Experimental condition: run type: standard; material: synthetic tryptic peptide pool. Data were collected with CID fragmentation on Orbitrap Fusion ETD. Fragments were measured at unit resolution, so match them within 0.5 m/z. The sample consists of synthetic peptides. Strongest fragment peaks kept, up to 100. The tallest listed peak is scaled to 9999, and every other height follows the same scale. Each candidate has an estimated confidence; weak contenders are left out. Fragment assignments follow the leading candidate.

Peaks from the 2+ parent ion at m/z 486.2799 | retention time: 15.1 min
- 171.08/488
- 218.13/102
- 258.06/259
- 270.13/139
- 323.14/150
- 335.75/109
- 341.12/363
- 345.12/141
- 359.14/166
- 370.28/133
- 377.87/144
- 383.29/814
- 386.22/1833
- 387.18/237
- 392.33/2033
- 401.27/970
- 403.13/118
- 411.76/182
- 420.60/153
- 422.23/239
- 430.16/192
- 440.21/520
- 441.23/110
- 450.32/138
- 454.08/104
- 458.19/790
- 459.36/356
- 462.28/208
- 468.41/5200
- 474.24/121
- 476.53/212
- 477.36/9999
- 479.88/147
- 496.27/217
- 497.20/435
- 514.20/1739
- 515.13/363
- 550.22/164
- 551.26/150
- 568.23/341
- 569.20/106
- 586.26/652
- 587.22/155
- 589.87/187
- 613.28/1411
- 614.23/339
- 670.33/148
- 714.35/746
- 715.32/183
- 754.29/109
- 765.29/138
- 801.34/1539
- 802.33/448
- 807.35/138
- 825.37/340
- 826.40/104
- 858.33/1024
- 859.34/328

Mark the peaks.
b(2) = 171.08, b(3) = 258.06, b(4)-H2O = 341.12, y(4) = 386.22, y(4) M+1 = 387.18, y(8)-H2O++ = 392.33, y(8)++ = 401.27, b(5)-H2O = 440.21, b(5)-H2O M+1 = 441.23, b(5) = 458.19, p-H2O++ = 477.36, y(5)-H2O = 496.27, y(5)-NH3 = 497.20, y(5) = 514.20, y(5) M+1 = 515.13, b(6)-H2O = 568.23, b(6) = 586.26, b(6) M+1 = 587.22, y(6) = 613.28, y(6) M+1 = 614.23, y(7) = 714.35, y(7) M+1 = 715.32, y(8) = 801.34, y(8) M+1 = 802.33, b(9) = 825.37, b(9) M+1 = 826.40, y(9) = 858.33, y(9) M+1 = 859.34

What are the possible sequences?
  IGSTVQPAAK	99%

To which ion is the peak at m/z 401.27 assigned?
The peak at m/z 401.27 comes from y(8)++, that is, the last 8 residues (STVQPAAK), charge 2+.

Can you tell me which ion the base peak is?
m/z 477.36 is labelled p-H2O++, which refers to the whole peptide after loss of water.

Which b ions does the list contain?
b2, b3, b5, b6 and b9.